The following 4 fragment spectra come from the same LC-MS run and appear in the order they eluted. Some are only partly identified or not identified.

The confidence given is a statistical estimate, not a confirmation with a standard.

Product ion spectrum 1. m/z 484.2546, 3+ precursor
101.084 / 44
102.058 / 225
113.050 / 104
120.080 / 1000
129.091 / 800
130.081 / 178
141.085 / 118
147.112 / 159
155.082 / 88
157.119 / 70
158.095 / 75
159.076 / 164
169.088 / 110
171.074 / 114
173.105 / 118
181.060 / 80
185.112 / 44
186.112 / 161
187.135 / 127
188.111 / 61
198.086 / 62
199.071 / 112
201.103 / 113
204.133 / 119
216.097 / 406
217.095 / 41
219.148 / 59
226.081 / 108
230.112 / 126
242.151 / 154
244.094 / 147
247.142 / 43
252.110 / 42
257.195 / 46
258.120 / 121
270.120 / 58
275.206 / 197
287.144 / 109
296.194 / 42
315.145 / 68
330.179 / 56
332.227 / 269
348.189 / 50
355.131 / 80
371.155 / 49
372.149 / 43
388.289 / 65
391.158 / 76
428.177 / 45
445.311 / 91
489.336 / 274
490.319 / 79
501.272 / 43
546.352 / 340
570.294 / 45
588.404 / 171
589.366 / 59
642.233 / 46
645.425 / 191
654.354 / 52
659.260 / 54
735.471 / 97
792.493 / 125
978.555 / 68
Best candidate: TNAE(+57.02)NEFVTIKK (0.55); TNAENE(+57.02)FVTIKK (0.05); another sequence or form (0.40)
Ion assignments (top candidate):
120.080,imm F
147.112,y1
198.086,b2-H2O
199.071,b2-NH3
216.097,b2
257.195,y2-H2O
275.206,y2
330.179,internal FVT-H2O
348.189,internal FVT
372.149,internal NAE(+57.02)
388.289,y3
391.158,internal NEF
489.336,y4
588.404,y5
735.471,y6
978.555,y8

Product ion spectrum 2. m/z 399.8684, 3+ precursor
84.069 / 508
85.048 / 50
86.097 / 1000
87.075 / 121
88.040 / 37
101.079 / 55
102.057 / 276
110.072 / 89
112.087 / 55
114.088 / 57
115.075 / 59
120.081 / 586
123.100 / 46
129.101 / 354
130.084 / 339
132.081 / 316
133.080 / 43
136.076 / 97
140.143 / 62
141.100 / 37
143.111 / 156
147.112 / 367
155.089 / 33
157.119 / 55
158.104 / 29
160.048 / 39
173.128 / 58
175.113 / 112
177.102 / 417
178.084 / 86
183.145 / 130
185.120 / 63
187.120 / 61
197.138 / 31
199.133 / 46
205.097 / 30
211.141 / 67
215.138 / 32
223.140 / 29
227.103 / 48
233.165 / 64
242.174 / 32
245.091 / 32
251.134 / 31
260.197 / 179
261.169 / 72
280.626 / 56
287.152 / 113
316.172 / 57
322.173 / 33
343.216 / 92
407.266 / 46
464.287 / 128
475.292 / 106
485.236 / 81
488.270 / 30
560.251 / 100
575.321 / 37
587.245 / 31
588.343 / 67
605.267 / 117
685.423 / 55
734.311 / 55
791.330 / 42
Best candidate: FRED(+57.02)EGFIK (0.35); FRE(+57.02)DEGFIK (0.30); (+57.02)-FREDEGFIK (0.20)
Ion assignments (top candidate):
86.097,imm L/I
112.087,imm R-NH3
120.081,imm F
129.101,y1-H2O
147.112,y1
260.197,y2
287.152,b2-NH3
407.266,y3
464.287,y4
575.321,y5-H2O
587.245,internal RED(+57.02)E
605.267,b4
734.311,b5
791.330,b6

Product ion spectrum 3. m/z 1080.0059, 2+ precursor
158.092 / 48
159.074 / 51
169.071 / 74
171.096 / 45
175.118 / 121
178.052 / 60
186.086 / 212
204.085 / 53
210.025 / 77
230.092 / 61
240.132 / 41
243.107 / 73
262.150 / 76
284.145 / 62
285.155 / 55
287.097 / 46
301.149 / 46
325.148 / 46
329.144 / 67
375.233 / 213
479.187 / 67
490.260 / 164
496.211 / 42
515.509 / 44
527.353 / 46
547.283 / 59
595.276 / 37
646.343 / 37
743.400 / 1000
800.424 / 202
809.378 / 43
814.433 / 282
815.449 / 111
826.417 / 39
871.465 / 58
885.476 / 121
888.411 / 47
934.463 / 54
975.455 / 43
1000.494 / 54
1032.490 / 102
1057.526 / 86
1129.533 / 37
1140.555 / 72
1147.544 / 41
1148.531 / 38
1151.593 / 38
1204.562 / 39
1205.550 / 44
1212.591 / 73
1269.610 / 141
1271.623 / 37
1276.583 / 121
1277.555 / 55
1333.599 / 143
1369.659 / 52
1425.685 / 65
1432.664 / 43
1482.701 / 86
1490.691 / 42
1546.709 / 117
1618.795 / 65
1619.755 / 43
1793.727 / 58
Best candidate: GQVGGDVNVE(+57.02)M(+15.99)DAAPGVDLSR (0.50); GQVGGDVNVEM(+15.99)D(+57.02)AAPGVDLSR (0.25); another sequence or form (0.25)
Ion assignments (top candidate):
158.092,a2
175.118,y1
186.086,b2
240.132,internal AAP
262.150,y2
285.155,b3
325.148,b4-NH3
329.144,internal DVN
375.233,y3
490.260,y4
496.211,b6-H2O
595.276,b7-H2O
646.343,y6
743.400,y7
809.378,b9-NH3
814.433,y8
885.476,y9
1000.494,y10
1129.533,y11-H2O
1147.544,y11
1333.599,y12
1432.664,y13
1482.701,y14-CH4SO
1546.709,y14

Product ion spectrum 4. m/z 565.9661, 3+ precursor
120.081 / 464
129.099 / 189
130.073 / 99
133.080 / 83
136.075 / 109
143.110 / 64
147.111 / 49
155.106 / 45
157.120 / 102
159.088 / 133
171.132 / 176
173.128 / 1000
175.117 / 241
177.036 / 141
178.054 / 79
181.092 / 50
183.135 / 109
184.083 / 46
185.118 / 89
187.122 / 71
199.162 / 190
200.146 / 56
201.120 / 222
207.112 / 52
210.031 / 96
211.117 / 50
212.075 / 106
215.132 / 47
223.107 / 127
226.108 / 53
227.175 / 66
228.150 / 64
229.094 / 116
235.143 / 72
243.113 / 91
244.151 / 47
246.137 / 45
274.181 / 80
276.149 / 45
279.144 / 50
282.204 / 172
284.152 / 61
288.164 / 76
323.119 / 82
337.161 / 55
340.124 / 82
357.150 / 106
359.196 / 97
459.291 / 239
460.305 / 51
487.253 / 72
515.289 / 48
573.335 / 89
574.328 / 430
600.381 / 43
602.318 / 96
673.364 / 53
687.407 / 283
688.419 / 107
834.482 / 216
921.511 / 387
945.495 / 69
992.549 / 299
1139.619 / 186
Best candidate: SLNNQFASFID(+57.02)KVR (0.55); SLNNQFASFIDK(+57.02)VR (0.20); another sequence or form (0.25)
Ion assignments (top candidate):
120.081,imm F
173.128,a2
175.117,y1
201.120,b2
229.094,internal NN
357.150,internal NNQ
574.328,y4
687.407,y5
834.482,y6
921.511,y7
992.549,y8
1139.619,y9

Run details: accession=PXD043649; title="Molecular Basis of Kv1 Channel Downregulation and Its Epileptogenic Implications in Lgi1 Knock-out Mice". organism=Mus musculus. Sample details: extract: anti-Kv1.2 immunoprecipitate (CHAPS-solubilised). Digestion of the proteins employed trypsin. The mass spectrometer used for acquisition was Q Exactive.